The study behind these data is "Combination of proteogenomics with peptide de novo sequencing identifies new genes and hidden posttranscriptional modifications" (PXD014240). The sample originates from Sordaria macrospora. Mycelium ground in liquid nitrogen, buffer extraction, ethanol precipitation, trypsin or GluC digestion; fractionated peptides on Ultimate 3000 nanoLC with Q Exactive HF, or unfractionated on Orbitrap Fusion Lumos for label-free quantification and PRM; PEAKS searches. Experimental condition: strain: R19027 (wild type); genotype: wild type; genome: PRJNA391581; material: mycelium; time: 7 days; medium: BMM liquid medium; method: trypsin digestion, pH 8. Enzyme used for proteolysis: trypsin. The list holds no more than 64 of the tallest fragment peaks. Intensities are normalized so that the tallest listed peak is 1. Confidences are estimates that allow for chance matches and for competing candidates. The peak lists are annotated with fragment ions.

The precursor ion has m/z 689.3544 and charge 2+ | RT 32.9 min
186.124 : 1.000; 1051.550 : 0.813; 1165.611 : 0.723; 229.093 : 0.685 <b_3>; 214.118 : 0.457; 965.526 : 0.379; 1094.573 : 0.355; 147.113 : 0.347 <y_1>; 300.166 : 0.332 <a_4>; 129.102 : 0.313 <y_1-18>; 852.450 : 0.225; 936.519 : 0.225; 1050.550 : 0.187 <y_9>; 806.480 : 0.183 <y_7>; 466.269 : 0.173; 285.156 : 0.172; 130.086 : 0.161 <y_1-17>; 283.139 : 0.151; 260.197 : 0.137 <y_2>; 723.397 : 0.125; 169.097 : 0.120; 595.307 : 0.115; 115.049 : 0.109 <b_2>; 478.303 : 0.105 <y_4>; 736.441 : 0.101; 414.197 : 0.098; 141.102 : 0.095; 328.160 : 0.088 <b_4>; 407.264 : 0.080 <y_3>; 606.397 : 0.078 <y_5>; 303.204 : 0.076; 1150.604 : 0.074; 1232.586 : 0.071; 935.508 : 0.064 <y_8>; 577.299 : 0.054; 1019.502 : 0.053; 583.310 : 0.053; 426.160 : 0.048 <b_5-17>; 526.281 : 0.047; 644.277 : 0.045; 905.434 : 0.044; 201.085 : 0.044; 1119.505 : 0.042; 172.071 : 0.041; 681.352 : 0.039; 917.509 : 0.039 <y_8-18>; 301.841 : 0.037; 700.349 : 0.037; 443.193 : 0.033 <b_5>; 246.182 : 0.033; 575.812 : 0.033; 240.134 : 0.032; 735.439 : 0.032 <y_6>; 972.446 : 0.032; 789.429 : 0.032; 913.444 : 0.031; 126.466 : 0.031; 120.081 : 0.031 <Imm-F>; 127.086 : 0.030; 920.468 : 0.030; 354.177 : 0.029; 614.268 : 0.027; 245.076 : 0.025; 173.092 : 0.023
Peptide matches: {"GGNVDEAEKAFLK": "99%"}
Modifications: none
Share of listed intensity explained: 32%
Backbone bonds with an ion: 11 of 12
Protein's organism: Sordaria macrospora
Residues the ladder does not order: none
Another precursor seems to contribute: NVAELEKEYGVK/2 at m/z 689.86, with 214.118: b_2, 246.182: y_2, 285.156: b_3, 303.204: y_3, 414.197: b_4, 466.269: y_4, 595.307: y_5, 852.450: y_7, 965.526: y_8, 1094.573: y_9, 1165.611: y_10